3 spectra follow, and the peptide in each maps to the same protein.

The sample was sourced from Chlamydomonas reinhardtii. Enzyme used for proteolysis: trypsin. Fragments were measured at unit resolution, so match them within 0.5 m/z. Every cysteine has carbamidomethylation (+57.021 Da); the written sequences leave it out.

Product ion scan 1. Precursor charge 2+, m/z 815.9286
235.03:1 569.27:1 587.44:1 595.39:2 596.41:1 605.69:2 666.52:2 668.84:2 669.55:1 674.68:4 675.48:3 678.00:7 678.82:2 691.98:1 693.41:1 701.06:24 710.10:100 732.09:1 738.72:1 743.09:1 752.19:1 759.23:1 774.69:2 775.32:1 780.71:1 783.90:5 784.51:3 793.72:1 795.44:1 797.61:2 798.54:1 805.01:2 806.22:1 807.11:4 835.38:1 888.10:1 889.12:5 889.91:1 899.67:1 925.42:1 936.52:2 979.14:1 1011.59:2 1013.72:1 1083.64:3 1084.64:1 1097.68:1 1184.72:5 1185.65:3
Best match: LVPHTFTGM[Oxidation]SAGVAVK (0.99)
Peak assignments: 710.10: y14++ | 701.06: y14-H2O++ | 1184.72: y12 | 807.11: parent-H2O++ | 1083.64: y11 | 1185.65: y12 13C | 936.52: y10 | 1084.64: y11 13C

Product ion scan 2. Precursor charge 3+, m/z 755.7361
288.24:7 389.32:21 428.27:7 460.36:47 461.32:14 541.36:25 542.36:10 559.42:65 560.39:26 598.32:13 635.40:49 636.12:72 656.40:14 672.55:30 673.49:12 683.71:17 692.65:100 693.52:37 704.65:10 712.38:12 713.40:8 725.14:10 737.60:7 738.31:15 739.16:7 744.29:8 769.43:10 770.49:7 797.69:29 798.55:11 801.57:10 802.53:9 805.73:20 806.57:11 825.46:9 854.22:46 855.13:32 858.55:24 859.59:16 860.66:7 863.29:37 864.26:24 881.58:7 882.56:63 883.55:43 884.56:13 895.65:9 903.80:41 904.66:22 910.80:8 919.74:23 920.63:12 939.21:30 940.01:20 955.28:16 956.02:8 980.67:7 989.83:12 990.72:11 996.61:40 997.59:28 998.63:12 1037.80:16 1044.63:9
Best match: GDALALDLLNPQDAGEIVATLR (0.99)
Peak assignments: 692.65: y13++ | 559.42: y5 | 882.56: b9 | 635.40: y12++ | 460.36: y4 | 854.22: b17++ | 883.55: b9 13C | 903.80: b18++ | 996.61: b10 | 863.29: y16++ | 672.55: y6 | 939.21: b19++ | 797.69: b16++ | 997.59: b10 13C | 560.39: y5 13C | 541.36: b6 | 858.55: y8 | 919.74: y17++ | 389.32: y3 | 805.73: y15++ | 859.59: y8 13C | 955.28: y18++ | 461.32: y4 13C | 656.40: b7 | 989.83: b20++ | 673.49: y6 13C | 704.65: b14++ | 769.43: b8 | 801.57: y7 | 1044.63: y10 | 288.24: y2 | 980.67: b20-H2O++ | 428.27: b5

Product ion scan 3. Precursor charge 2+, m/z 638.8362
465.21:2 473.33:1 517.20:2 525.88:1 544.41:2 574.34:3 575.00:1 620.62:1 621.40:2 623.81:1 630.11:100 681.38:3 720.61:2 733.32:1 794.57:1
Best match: EPQGALHALQGR (0.99)
Peak assignments: 630.11: parent-H2O++ | 681.38: y6 | 574.34: y11++ | 544.41: y5

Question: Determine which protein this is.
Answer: Dihydrodipicolinate reductase N-terminal domain-containing protein (CHLRE_16g656300v5, A8J8G6).

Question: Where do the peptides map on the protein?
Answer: LVPHTFTGMSAGVAVK (24-39), GDALALDLLNPQDAGEIVATLR (157-178), EPQGALHALQGR (207-218).

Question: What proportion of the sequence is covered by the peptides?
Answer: They cover 16% of the protein, 50 of its 315 residues.